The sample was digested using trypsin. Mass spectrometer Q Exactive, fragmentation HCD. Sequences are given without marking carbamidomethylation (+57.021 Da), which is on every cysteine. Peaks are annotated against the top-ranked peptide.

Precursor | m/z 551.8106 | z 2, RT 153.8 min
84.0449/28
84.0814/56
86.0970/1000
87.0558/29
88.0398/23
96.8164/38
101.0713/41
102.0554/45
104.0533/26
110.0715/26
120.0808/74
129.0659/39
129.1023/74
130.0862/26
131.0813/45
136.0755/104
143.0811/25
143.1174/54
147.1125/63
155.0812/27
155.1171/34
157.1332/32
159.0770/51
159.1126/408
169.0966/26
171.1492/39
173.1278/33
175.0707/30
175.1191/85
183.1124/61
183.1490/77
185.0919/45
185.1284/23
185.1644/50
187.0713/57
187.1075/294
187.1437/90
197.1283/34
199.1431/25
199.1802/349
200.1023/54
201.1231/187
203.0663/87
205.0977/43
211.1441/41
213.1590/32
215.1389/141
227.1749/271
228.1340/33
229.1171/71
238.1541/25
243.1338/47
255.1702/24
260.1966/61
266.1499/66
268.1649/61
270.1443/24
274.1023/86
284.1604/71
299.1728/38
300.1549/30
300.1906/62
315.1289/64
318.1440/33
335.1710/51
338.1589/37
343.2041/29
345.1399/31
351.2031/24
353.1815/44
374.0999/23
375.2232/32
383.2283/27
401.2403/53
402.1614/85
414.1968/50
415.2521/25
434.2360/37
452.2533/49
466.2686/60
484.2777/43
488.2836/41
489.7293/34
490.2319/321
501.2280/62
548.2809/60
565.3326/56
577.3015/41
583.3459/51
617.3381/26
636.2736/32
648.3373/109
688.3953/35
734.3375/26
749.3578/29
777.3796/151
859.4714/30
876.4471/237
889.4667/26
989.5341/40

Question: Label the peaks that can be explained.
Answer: 147.1125: y1; 260.1966: y2; 375.2232: y3; 577.3015: y5; 648.3373: y6; 777.3796: y7; 876.4471: y8; 989.5341: y9; 227.1749: b2; 129.1023: y1-H2O; 130.0862: y1-NH3; 199.1802: a2; 300.1549: internal-VEA; 84.0449: Imm-E-H2O; 84.0814: Imm-K-NH3; 86.0970: Imm-L/I; 88.0398: Imm-D; 102.0554: Imm-E; 104.0533: Imm-M

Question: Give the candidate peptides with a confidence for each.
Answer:
#1 LLVEAMADLK: 99%

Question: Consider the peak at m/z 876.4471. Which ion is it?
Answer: The peak at m/z 876.4471 is assigned to y8, which represents the last 8 residues (VEAMADLK), charge 1+.

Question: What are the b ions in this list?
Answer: b2.

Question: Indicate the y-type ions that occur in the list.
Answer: y1, y2, y3, y5, y6, y7, y8 and y9.